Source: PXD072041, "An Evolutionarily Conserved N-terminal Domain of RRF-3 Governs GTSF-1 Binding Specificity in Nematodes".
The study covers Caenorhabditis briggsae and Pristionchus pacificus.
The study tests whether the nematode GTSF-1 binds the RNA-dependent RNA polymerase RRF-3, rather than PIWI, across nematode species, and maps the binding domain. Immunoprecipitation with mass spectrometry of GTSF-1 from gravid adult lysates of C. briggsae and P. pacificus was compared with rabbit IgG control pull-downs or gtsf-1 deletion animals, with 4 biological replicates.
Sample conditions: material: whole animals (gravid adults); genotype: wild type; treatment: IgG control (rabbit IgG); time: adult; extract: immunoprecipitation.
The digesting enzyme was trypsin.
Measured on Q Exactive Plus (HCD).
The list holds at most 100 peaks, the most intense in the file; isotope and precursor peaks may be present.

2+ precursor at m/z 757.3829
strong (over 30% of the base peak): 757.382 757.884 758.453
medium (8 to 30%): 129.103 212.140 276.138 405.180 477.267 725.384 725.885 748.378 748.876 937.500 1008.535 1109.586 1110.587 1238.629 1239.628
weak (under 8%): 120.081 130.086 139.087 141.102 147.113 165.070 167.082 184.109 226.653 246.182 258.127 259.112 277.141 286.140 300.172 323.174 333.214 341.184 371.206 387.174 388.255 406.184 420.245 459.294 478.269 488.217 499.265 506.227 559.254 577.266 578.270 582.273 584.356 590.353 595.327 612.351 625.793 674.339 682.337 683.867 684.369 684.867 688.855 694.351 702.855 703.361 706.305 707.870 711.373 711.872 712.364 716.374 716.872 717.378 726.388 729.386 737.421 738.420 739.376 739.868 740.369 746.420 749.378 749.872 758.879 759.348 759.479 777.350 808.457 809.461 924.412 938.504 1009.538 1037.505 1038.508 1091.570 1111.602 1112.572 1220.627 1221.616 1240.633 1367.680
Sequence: M[+15.9949]KETAEAFLGSSVK [99%]
Formula: C65H108N16O23S | Mass error: +1.2 ppm | Explained intensity: 80% | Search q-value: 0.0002 | Protein match: Uncharacterized protein (WBGene00304912, A0A8R1Z8F5) | Precursor neutral mass: 1512.751 Da
Interpreted peaks:
757.382  prec 2+
757.884  prec 2+ iso1
276.138  b2
1109.586  y11
725.384  prec-CH4SO 2+
1238.629  y12
405.180  b3
725.885  prec-CH4SO 2+ iso1
212.140  b2-CH4SO
1239.628  y12 iso1
129.103  y1-H2O
1008.535  y10
937.500  y9
1110.587  y11 iso1
748.378  prec-H2O 2+
477.267  y5
748.876  prec-H2O 2+ iso1
808.457  y8
737.421  y7
1009.538  y10 iso1
938.504  y9 iso1
726.388  prec-CH4SO 2+ iso2
147.113  y1
590.353  y6
1240.633  y12 iso2
749.378  prec-H2O 2+ iso2
683.867  y13 2+
506.227  b4
577.266  b5
809.461  y8 iso1
1220.627  y12-H2O
341.184  b3-CH4SO
706.305  b6
387.174  b3-H2O
406.184  b3 iso1
924.412  b8
333.214  y3
130.086  y1-NH3
738.420  y7 iso1
777.350  b7
246.182  y2
259.112  b2-NH3
277.141  b2 iso1
420.245  y4
1037.505  b9
258.127  b2-H2O
478.269  y5 iso1
684.369  y13 2+ iso1
582.273  b11-H2O 2+
488.217  b4-H2O
1038.508  b9 iso1
578.270  b5 iso1
559.254  b5-H2O
1091.570  y11-H2O
684.867  y13 2+ iso2
625.793  b12-H2O 2+
120.081  imm(F)